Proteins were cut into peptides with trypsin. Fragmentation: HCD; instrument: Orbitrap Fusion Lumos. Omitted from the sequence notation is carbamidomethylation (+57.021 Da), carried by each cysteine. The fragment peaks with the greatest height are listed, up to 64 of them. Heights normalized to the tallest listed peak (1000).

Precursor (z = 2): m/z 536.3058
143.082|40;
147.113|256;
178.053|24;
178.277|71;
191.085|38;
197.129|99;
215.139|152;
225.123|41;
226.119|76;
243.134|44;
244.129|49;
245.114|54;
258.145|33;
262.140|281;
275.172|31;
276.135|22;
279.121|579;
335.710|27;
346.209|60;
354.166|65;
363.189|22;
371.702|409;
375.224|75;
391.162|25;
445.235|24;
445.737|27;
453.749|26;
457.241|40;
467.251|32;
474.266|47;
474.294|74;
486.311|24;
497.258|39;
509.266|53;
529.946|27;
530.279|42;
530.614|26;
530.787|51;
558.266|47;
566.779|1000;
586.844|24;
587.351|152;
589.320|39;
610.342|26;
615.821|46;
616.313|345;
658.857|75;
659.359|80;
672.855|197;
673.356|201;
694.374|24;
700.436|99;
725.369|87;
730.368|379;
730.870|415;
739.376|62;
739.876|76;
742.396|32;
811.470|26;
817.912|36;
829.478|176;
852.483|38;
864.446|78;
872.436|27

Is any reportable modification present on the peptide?
Negative.

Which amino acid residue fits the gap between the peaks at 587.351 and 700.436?
Taking the difference yields 113.085, in agreement with leucine or isoleucine (L/I), residue mass 113.084.

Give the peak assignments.
147.113 (y1); 275.172 (y2); 346.209 (y3); 474.266 (y4); 587.351 (y5); 700.436 (y6); 829.478 (y7); 243.134 (b2); 258.145 (y2-NH3); 457.241 (y4-NH3); 811.470 (y7-H2O); 225.123 (b2-H2O); 354.166 (b3-H2O); 467.251 (b4-H2O); 215.139 (a2)

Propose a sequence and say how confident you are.
EIELLQAQK (99%)

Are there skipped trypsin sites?
Zero.

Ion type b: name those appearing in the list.
b2.

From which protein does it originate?
Unconventional myosin-Vc (MYO5C, Q9NQX4, Homo sapiens), residues 1077 to 1085; number of other genes with the same peptide: 1.

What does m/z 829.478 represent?
The identity of the m/z 829.478 peak is y7: the last 7 residues (ELLQAQK), charge 1+.